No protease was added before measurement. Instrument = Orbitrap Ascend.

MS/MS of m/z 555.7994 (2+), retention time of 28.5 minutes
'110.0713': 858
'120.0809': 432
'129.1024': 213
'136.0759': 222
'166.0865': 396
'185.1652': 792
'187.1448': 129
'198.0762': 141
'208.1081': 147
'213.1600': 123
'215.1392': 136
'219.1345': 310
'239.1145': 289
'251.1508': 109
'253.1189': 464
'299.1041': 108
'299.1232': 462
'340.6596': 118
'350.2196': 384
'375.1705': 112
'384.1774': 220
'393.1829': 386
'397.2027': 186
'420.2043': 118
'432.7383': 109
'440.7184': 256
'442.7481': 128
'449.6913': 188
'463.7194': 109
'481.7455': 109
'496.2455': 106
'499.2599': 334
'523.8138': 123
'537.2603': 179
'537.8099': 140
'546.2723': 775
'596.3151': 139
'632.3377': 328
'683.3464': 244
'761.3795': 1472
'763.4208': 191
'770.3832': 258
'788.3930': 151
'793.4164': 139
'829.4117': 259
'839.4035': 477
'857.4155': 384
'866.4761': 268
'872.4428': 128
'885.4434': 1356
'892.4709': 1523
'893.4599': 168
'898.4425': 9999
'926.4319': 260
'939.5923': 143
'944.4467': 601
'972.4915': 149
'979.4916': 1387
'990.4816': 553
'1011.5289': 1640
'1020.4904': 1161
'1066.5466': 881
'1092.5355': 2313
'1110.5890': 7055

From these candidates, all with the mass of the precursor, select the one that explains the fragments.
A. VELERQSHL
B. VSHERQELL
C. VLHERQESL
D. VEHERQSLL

Choose C, VLHERQESL.

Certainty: very strong
Assignments: 110.0713: H immonium | 185.1652: a_2 | 213.1600: b_2 | 219.1345: y_2 | 251.1508: int LH | 350.2196: b_3 | 440.7184: y_7-H2O^2 | 481.7455: b_8-NH3^2 | 632.3377: y_5 | 761.3795: y_6 | 763.4208: b_6 | 892.4709: b_7 | 898.4425: y_7 | 979.4916: b_8 | 1011.5289: y_8 | 1110.5890: prec